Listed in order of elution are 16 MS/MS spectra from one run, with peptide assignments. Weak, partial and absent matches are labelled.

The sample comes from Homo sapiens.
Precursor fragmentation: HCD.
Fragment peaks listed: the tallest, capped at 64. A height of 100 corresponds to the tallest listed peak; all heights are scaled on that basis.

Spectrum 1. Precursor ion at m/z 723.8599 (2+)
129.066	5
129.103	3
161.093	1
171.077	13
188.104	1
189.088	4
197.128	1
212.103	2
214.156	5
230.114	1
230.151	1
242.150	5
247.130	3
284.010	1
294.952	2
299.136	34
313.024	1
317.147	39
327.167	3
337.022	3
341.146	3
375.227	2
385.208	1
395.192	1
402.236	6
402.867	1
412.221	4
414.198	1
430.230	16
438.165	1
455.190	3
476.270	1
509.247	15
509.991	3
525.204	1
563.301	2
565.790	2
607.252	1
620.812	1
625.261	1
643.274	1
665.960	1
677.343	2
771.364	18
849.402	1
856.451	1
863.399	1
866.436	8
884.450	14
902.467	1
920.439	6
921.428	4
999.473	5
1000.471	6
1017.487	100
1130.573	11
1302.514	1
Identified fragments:
247.130,y2 +LD
375.227,y3 +K
476.270,y4 +T
563.301,y5 +S
677.343,y6 +N
920.439,y9 +GGE
1017.487,y10 +P
509.247,y10++
1130.573,y11 +L
565.790,y11++
189.088,b2 +ST
317.147,b3 +Q
430.230,b4 +L
999.473,y10-H2O
1000.471,y10-NH3
620.812,y12-H2O++
171.077,b2-H2O
299.136,b3-H2O
412.221,b4-H2O
161.093,a2
402.236,a4
212.103,internal-PGG
214.156,internal-QL-CO
230.114,internal-TQ
230.151,internal-TK
242.150,internal-QL
341.146,internal-PGGE
455.190,internal-PGGEN
Rank 1: STQLPGGENSTKLD
P(correct): 0.99
Molecular formula: C59H99N17O25 | Organism: Homo sapiens

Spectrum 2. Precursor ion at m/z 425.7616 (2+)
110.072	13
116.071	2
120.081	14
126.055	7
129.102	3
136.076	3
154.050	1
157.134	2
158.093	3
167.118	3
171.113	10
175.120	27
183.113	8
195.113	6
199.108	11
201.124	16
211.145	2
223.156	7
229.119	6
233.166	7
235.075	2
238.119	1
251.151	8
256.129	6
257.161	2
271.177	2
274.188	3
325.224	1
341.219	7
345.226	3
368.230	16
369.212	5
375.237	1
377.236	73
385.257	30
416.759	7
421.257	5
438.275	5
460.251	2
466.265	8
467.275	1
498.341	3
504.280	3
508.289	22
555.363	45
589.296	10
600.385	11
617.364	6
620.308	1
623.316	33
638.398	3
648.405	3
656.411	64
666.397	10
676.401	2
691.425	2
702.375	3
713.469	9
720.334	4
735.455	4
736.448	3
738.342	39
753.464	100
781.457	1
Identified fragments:
175.120,y1 +R
385.257,y3 +PL
498.341,y4 +I
555.363,y5 +G
656.411,y6 +T
753.464,y7 +P
377.236,y7++
195.113,b2 +PP
466.265,b5 +TGI
676.401,b7 +PL
158.093,y1-NH3
271.177,y2-NH3
368.230,y3-NH3
638.398,y6-H2O
735.455,y7-H2O
167.118,a2
438.275,a5
416.759,prec-H2O++
171.113,internal-GI
199.108,internal-PT
211.145,internal-IP
238.119,internal-PTG-H2O
256.129,internal-PTG
369.212,internal-PTGI
Rank 1: PPTGIPLR
P(correct): 0.99
Molecular formula: C39H67N11O10 | Organism: Homo sapiens

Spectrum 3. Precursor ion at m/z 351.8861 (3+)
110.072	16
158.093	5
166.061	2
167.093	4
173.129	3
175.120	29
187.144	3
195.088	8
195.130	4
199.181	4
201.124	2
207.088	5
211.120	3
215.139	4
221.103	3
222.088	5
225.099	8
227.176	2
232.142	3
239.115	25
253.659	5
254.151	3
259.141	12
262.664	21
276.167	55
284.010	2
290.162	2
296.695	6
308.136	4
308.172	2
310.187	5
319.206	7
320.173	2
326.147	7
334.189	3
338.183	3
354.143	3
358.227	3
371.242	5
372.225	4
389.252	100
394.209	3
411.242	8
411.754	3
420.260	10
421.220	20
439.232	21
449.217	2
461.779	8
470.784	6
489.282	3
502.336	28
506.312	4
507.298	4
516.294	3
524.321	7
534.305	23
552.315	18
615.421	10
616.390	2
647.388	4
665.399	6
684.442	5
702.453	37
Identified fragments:
175.120,y1 +R
276.167,y2 +T
389.252,y3 +L
195.130,y3++
502.336,y4 +L
615.421,y5 +L
702.453,y6 +S
420.260,y7++ +H
470.784,y8++ +T
215.139,b2 +LT
439.232,b4 +HS
552.315,b5 +L
665.399,b6 +L
158.093,y1-NH3
259.141,y2-NH3
371.242,y3-H2O
372.225,y3-NH3
684.442,y6-H2O
461.779,y8-H2O++
334.189,b3-H2O
421.220,b4-H2O
534.305,b5-H2O
647.388,b6-H2O
187.144,a2
524.321,a5
173.129,internal-SL-CO
199.181,internal-LL-CO
201.124,internal-SL
207.088,internal-HS-H2O
211.120,internal-TH-CO
221.103,internal-TH-H2O
225.099,internal-HS
227.176,internal-LL
239.115,internal-TH
308.136,internal-THS-H2O
320.173,internal-HSL-H2O
326.147,internal-THS
338.183,internal-HSL
110.072,imm H
Rank 1: LTHSLLLTR
P(correct): 0.99
Molecular formula: C47H84N14O13 | Organism: Homo sapiens

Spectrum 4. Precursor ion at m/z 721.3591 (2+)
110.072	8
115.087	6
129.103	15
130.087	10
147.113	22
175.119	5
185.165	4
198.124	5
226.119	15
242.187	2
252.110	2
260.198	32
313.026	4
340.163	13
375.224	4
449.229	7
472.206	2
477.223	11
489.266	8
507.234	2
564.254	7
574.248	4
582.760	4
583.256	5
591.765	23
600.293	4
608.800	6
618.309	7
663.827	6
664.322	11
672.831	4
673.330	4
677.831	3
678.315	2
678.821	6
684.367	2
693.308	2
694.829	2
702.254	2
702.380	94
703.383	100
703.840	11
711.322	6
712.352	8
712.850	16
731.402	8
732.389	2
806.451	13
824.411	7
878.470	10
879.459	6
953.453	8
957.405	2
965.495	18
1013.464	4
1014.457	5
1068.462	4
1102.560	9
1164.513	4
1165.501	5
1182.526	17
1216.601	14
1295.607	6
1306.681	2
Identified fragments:
147.113,y1 +K
260.198,y2 +L
375.224,y3 +D
489.266,y4 +N
618.309,y5 +E
731.402,y6 +L
878.470,y7 +F
965.495,y8 +S
1102.560,y9 +H
1216.601,y10 +N
608.800,y10++
672.831,y11++ +Q
226.119,b2 +PQ
340.163,b3 +N
477.223,b4 +H
564.254,b5 +S
711.322,b6 +F
824.411,b7 +L
953.453,b8 +E
1182.526,b10 +ND
591.765,b10++
1295.607,b11 +L
129.103,y1-H2O
130.087,y1-NH3
242.187,y2-H2O
600.293,y5-H2O
663.827,y11-H2O++
664.322,y11-NH3++
693.308,b6-H2O
1164.513,b10-H2O
1165.501,b10-NH3
582.760,b10-H2O++
583.256,b10-NH3++
198.124,a2
449.229,a4
712.352,prec-H2O++
712.850,prec-NH3++
252.110,internal-NH
472.206,internal-LEND
110.072,imm H
673.330,y11++ iso1
Rank 1: PQNHSFLENDLK
P(correct): 0.99
Molecular formula: C63H96N18O21 | Organism: Homo sapiens

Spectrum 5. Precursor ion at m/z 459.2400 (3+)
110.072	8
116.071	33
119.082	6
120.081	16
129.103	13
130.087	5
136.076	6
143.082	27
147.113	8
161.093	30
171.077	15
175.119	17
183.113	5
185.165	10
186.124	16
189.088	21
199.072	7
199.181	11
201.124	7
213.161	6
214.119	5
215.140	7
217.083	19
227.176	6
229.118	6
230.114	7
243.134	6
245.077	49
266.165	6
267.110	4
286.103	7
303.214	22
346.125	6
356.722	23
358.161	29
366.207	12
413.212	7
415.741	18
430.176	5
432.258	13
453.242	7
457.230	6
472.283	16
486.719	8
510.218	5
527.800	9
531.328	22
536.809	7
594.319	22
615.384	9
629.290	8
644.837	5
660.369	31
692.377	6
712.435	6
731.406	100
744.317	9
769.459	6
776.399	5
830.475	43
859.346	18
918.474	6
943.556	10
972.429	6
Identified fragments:
175.119,y1 +R
303.214,y2 +K
432.258,y3 +E
531.328,y4 +V
266.165,y4++
660.369,y5 +E
731.406,y6 +A
366.207,y6++
830.475,y7 +V
415.741,y7++
943.556,y8 +L
472.283,y8++
536.809,y9++ +E
594.319,y10++ +D
644.837,y11++ +T
189.088,b2 +ST
527.800,y9-H2O++
171.077,b2-H2O
286.103,b3-H2O
161.093,a2
453.242,prec-H2O+++
185.165,internal-LV-CO
199.072,internal-TD-H2O
201.124,internal-EV-CO
213.161,internal-LV
215.140,internal-EL-CO
217.083,internal-TD
229.118,internal-EV
243.134,internal-EL
245.077,internal-DE
346.125,internal-TDE
358.161,internal-DEL
457.230,internal-DELV
Rank 1: STDELVAEVEKR
P(correct): 0.99
Molecular formula: C57H98N16O23

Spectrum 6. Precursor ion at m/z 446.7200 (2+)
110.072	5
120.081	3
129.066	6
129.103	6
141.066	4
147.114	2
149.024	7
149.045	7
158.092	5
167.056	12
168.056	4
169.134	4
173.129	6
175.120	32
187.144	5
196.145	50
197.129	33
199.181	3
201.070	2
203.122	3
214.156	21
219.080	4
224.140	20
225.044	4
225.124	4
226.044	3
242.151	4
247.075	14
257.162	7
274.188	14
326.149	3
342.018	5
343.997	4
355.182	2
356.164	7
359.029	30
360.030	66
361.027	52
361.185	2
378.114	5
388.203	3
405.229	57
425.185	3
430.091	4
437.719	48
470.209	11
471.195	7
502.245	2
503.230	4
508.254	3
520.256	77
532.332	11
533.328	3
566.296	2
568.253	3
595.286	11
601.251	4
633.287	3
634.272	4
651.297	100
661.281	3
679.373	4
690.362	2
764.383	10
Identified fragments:
175.120,y1 +R
274.188,y2 +V
405.229,y3 +M
520.256,y4 +D
651.297,y5 +M
326.149,y5++
764.383,y6 +L
242.151,b2 +QL
158.092,y1-NH3
257.162,y2-NH3
388.203,y3-NH3
502.245,y4-H2O
503.230,y4-NH3
633.287,y5-H2O
634.272,y5-NH3
224.140,b2-H2O
225.124,b2-NH3
355.182,b3-H2O
356.164,b3-NH3
470.209,b4-H2O
471.195,b4-NH3
601.251,b5-H2O
214.156,a2
437.719,prec-H2O++
219.080,internal-MD-CO
247.075,internal-MD
378.114,internal-MDM
Rank 1: QLMDMVR
P(correct): 0.90
Molecular formula: C36H65N11O11S2 | Organism: Homo sapiens

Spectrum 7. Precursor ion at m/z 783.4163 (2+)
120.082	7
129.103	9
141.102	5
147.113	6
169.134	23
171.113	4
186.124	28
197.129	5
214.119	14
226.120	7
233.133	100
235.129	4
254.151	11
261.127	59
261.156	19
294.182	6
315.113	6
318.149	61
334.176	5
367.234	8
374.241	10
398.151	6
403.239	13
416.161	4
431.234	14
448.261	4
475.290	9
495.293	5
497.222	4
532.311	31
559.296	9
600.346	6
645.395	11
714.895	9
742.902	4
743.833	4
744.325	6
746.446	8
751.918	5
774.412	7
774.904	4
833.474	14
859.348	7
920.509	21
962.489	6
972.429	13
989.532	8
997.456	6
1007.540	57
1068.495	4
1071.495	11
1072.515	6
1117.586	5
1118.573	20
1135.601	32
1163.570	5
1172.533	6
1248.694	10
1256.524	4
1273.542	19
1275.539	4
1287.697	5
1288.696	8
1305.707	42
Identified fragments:
147.113,y1 +K
261.156,y2 +N
374.241,y3 +L
475.290,y4 +T
532.311,y5 +G
645.395,y6 +L
746.446,y7 +T
833.474,y8 +S
920.509,y9 +S
1007.540,y10 +S
1135.601,y11 +Q
1248.694,y12 +L
1305.707,y13 +G
261.127,b2 +M(ox)I
318.149,b3 +G
431.234,b4 +L
559.296,b5 +Q
129.103,y1-H2O
989.532,y10-H2O
1117.586,y11-H2O
1118.573,y11-NH3
1287.697,y13-H2O
197.129,b2-CH4SO
254.151,b3-CH4SO
367.234,b4-CH4SO
495.293,b5-CH4SO
233.133,a2
403.239,a4
774.412,prec-H2O++
774.904,prec-NH3++
171.113,internal-IG
1288.696,y13-H2O iso1
Rank 1: M(ox)IGLQSSSTLGTLNK
P(correct): 0.99
Molecular formula: C65H116N18O24S | Organism: Homo sapiens
Probably mixed in: SVFANSSTSSPALGSR (2+), giving b3 334.176, y6 600.346, y10 962.489, y12 1163.570

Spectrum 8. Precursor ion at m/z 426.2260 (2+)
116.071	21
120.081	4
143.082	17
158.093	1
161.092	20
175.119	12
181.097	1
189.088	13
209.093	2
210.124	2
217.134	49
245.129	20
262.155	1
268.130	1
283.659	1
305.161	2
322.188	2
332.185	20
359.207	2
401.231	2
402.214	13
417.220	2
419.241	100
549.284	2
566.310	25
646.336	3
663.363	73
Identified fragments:
175.119,y1 +R
322.188,y2 +F
419.241,y3 +P
566.310,y4 +F
283.659,y4++
663.363,y5 +P
332.185,y5++
189.088,b2 +ST
158.093,y1-NH3
305.161,y2-NH3
401.231,y3-H2O
402.214,y3-NH3
549.284,y4-NH3
646.336,y5-NH3
268.130,b3-H2O
161.092,a2
417.220,prec-H2O++
217.134,internal-PF-CO
245.129,internal-PF
120.081,imm F
Rank 1: STPFPFR
P(correct): 0.99
Molecular formula: C41H58N10O10

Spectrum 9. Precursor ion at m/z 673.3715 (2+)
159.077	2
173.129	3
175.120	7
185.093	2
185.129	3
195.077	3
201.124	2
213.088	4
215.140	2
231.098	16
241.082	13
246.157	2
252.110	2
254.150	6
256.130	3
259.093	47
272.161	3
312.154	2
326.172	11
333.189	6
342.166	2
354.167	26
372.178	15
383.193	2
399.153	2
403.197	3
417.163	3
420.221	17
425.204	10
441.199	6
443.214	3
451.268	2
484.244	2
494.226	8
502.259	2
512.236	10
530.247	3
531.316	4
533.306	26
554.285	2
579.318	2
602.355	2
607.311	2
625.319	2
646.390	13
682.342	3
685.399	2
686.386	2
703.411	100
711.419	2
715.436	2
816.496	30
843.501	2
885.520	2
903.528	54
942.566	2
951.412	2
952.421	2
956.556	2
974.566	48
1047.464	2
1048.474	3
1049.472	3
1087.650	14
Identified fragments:
175.120,y1 +R
246.157,y2 +A
333.189,y3 +S
420.221,y4 +S
533.306,y5 +L
646.390,y6 +I
703.411,y7 +G
816.496,y8 +I
903.528,y9 +S
974.566,y10 +A
1087.650,y11 +I
259.093,b2 +EE
372.178,b3 +I
443.214,b4 +A
530.247,b5 +S
403.197,y4-NH3
685.399,y7-H2O
686.386,y7-NH3
885.520,y9-H2O
956.556,y10-H2O
241.082,b2-H2O
354.167,b3-H2O
425.204,b4-H2O
512.236,b5-H2O
625.319,b6-H2O
682.342,b7-H2O
231.098,a2
159.077,internal-AS
173.129,internal-SI-CO
185.129,internal-IA
201.124,internal-SI
254.150,internal-IAS-H2O
272.161,internal-IAS
Rank 1: EEIASIGILSSAR
P(correct): 0.99
Molecular formula: C57H100N16O21 | Organism: Homo sapiens

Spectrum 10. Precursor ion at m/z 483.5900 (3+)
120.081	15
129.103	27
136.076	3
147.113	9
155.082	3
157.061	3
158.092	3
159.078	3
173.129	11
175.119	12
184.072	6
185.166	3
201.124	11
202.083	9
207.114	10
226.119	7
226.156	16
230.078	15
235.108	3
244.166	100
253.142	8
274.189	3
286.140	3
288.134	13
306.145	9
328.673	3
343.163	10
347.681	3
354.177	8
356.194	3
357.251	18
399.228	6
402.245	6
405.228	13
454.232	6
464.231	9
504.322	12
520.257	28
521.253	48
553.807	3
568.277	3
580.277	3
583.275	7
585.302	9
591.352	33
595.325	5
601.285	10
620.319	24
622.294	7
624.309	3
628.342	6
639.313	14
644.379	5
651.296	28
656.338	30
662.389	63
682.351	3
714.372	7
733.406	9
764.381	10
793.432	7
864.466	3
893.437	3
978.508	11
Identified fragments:
147.113,y1 +K
244.166,y2 +P
357.251,y3 +L
504.322,y4 +F
591.352,y5 +S
662.389,y6 +A
793.432,y7 +M
864.466,y8 +A
978.508,y9 +N
553.807,y10++ +K
230.078,b2 +ND
343.163,b3 +L
585.302,b5 +KN
656.338,b6 +A
328.673,b6++
129.103,y1-H2O
226.156,y2-H2O
644.379,y6-H2O
454.232,b4-NH3
568.277,b5-NH3
639.313,b6-NH3
202.083,a2
628.342,a6
159.078,internal-AS
207.114,internal-SF-CO
235.108,internal-SF
288.134,internal-ASF-H2O
306.145,internal-ASF
120.081,imm F
Rank 1: NDLKNAMASFLPK
P(correct): 0.99
Molecular formula: C64H105N17O19S | Organism: Homo sapiens
Probably mixed in: LSPGAQQLMDMVR (3+), giving y1 175.119, b2 201.124, y2 274.189, y3 405.228, y4 520.257, y5 651.296, b7 682.351, y6 764.381

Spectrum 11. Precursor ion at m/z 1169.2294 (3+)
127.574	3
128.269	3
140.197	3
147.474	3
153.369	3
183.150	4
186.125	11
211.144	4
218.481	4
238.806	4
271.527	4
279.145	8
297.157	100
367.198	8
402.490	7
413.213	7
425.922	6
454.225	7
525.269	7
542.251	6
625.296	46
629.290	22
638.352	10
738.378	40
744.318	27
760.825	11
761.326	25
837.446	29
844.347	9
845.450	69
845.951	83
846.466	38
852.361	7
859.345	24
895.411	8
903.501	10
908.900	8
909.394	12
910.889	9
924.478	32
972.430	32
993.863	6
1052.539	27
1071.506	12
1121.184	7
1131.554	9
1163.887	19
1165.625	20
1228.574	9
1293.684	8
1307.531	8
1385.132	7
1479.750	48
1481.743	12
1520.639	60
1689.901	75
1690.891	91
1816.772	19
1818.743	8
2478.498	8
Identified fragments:
367.198,y3 +GYK
454.225,y4 +S
625.296,y6 +GN
738.378,y7 +L
837.446,y8 +V
924.478,y9 +S
1052.539,y10 +Q
1165.625,y11 +L
1293.684,y12 +Q
1479.750,y14 +GE
1689.901,y16 +PI
845.450,y16++
852.361,b13++
1816.772,b14 +I
908.900,b14++
525.269,internal-PIGEQ
638.352,internal-PIGEQL
845.951,y16++ iso1
909.394,b14++ iso1
1690.891,y16 iso1
Rank 1: (pyro)-QLMDMVRC(cam)QQRNC(cam)IPIGEQLQSVLGNSGYK
P(correct): 0.90
Molecular formula: C146H241N45O47S4 | Organism: Homo sapiens

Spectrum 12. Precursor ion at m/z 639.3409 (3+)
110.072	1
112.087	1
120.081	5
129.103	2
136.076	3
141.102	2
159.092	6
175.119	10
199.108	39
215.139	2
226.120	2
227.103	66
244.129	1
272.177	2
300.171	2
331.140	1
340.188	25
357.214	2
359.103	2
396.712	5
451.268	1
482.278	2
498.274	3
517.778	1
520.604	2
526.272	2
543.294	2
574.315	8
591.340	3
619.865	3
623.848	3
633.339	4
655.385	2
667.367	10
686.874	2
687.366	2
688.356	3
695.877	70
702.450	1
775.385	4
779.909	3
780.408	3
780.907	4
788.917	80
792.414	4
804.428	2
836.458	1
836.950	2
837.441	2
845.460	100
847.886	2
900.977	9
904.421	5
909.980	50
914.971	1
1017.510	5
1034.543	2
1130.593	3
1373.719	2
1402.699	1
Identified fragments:
175.119,y1 +R
591.340,y4 +PYR
792.414,y6 +SN
396.712,y6++
1034.543,y8 +LE
517.778,y8++
574.315,y9++ +L
623.848,y10++ +V
667.367,y11++ +S
695.877,y12++ +G
788.917,y13++ +W
845.460,y14++ +L
909.980,y15++ +E
227.103,b2 +PE
340.188,b3 +L
526.272,b4 +W
688.356,y5-NH3
775.385,y6-NH3
904.421,y7-NH3
1017.510,y8-NH3
1130.593,y9-NH3
1373.719,y12-NH3
686.874,y12-H2O++
687.366,y12-NH3++
779.909,y13-H2O++
780.408,y13-NH3++
836.458,y14-H2O++
836.950,y14-NH3++
900.977,y15-H2O++
199.108,a2
498.274,a4
633.339,prec-H2O+++
226.120,internal-GSV-H2O
244.129,internal-GSV
272.177,internal-LW-CO
300.171,internal-LW
331.140,internal-WGS
357.214,internal-GSVL
112.087,imm R-NH3
136.076,imm Y
159.092,imm W
780.907,y13-NH3++ iso1
Rank 1: PELWGSVLLESNPYRR
P(correct): 0.99
Molecular formula: C87H134N24O25 | Organism: Homo sapiens

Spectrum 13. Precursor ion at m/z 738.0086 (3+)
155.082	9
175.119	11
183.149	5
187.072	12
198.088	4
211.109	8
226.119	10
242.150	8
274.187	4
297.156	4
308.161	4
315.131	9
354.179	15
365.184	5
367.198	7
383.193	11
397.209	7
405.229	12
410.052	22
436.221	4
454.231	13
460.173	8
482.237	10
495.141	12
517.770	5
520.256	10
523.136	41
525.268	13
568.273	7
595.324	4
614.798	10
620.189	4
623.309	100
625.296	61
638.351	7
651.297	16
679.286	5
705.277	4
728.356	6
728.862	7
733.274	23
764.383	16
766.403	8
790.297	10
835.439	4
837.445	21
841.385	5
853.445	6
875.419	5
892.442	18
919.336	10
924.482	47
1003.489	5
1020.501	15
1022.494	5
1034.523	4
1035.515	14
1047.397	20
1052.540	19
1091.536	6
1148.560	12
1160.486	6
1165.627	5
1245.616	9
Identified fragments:
175.119,y1 +R
274.187,y2 +V
405.229,y3 +M
520.256,y4 +D
651.297,y5 +M
764.383,y6 +L
892.442,y7 +Q
1020.501,y8 +Q
1091.536,y9 +A
1148.560,y10 +G
1245.616,y11 +P
623.309,y11++
875.419,y7-NH3
614.798,y11-NH3++
226.119,internal-PGA
354.179,internal-PGAQ
482.237,internal-PGAQQ
595.324,internal-PGAQQL
Rank 1: MESM(ox)GSKLSPGAQQLMDMVR
P(correct): 0.70
Not ruled out: M(ox)ESMGSKLSPGAQQLMDMVR 0.20
The doubt is over which residue is modified.
Organism: Homo sapiens

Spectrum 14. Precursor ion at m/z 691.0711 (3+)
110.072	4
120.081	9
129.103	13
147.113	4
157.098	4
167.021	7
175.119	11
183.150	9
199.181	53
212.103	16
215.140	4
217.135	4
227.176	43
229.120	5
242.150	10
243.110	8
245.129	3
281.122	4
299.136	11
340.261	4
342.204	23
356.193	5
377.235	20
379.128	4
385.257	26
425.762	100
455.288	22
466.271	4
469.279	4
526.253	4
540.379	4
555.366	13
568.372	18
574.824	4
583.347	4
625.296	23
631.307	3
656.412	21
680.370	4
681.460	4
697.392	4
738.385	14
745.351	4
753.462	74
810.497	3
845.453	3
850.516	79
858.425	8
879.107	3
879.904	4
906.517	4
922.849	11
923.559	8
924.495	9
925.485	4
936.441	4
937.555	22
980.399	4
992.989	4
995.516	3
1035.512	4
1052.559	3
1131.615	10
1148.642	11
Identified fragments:
175.119,y1 +R
385.257,y3 +PL
555.366,y5 +GI
656.412,y6 +T
753.462,y7 +P
377.235,y7++
850.516,y8 +P
425.762,y8++
937.555,y9 +S
469.279,y9++
1148.642,y11 +PN
574.824,y11++
227.176,b2 +LL
340.261,b3 +L
455.288,b4 +D
568.372,b5 +L
681.460,b6 +L
923.559,b8 +QN
1131.615,y11-NH3
199.181,a2
540.379,a5
212.103,internal-NP
229.120,internal-LD
242.150,internal-LQ
243.110,internal-QN
299.136,internal-PNS
342.204,internal-LLD
356.193,internal-LQN
466.271,internal-PPTGI
Rank 1: LLLDLLQNPNSPPTGIPLR
P(correct): 0.99
Molecular formula: C94H159N25O27 | Organism: Homo sapiens

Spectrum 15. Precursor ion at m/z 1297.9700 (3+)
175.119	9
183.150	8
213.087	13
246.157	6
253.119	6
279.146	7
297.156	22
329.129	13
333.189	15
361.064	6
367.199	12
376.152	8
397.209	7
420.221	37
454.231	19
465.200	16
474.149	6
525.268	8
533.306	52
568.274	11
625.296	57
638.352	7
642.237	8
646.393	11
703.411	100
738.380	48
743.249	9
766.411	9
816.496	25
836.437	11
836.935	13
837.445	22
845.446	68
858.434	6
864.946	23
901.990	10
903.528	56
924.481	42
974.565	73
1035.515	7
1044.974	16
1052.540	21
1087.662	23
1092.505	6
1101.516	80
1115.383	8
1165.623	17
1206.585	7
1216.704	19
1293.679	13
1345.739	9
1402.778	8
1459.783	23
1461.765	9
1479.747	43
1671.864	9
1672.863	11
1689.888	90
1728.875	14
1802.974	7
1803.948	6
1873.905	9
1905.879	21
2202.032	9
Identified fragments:
367.199,y3 +GYK
454.231,y4 +S
568.274,y5 +N
625.296,y6 +G
738.380,y7 +L
837.445,y8 +V
924.481,y9 +S
1052.540,y10 +Q
1165.623,y11 +L
1293.679,y12 +Q
1479.747,y14 +GE
1689.888,y16 +PI
845.446,y16++
1802.974,y17 +I
901.990,y17++
1035.515,y10-NH3
1671.864,y16-H2O
1672.863,y16-NH3
836.437,y16-H2O++
836.935,y16-NH3++
376.152,internal-LM(ox)D
397.209,internal-PIGE
525.268,internal-PIGEQ
638.352,internal-PIGEQL
Rank 1: PGAQQLM(ox)DMVRC(cam)QQRNC(cam)IPIGEQLQSVLGNSGYK
P(correct): 0.65
Not ruled out: PGAQQLMDM(ox)VRC(cam)QQRNC(cam)IPIGEQLQSVLGNSGYK 0.25
The doubt is over which residue is modified.
Organism: Homo sapiens

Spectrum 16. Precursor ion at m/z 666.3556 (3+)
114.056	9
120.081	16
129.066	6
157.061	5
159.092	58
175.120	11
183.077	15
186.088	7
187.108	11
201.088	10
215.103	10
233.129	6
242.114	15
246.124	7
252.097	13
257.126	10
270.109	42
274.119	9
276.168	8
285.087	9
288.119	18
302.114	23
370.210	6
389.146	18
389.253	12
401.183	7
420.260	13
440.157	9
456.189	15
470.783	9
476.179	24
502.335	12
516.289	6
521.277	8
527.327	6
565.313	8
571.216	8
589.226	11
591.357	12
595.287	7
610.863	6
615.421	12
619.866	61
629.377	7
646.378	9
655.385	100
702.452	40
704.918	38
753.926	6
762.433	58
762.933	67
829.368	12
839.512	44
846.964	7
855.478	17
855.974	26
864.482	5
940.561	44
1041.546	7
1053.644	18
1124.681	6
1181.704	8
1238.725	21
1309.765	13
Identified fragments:
175.120,y1 +R
276.168,y2 +T
389.253,y3 +L
502.335,y4 +L
615.421,y5 +L
702.452,y6 +S
839.512,y7 +H
420.260,y7++
940.561,y8 +T
470.783,y8++
1053.644,y9 +L
527.327,y9++
1124.681,y10 +A
1181.704,y11 +G
591.357,y11++
1238.725,y12 +G
619.866,y12++
1309.765,y13 +A
655.385,y13++
704.918,y14++ +V
762.433,y15++ +D
855.478,y16++ +W
114.056,b1 +(ac)-A
201.088,b2 +S
288.119,b3 +S
589.226,b5 +WD
610.863,y12-H2O++
646.378,y13-H2O++
753.926,y15-NH3++
846.964,y16-NH3++
183.077,b2-H2O
270.109,b3-H2O
456.189,b4-H2O
571.216,b5-H2O
129.066,internal-AG
186.088,internal-AGG
187.108,internal-DV-CO
215.103,internal-DV
246.124,internal-SW-CO
257.126,internal-AGGA
274.119,internal-SW
302.114,internal-WD
389.146,internal-SWD
401.183,internal-WDV
476.179,internal-SSWD
159.092,imm W
762.933,y15++ iso1
855.974,y16++ iso1
Rank 1: (ac)-ASSWDVAGGALTHSLLLTR
P(correct): 0.99
Molecular formula: C88H141N25O28 | Organism: Homo sapiens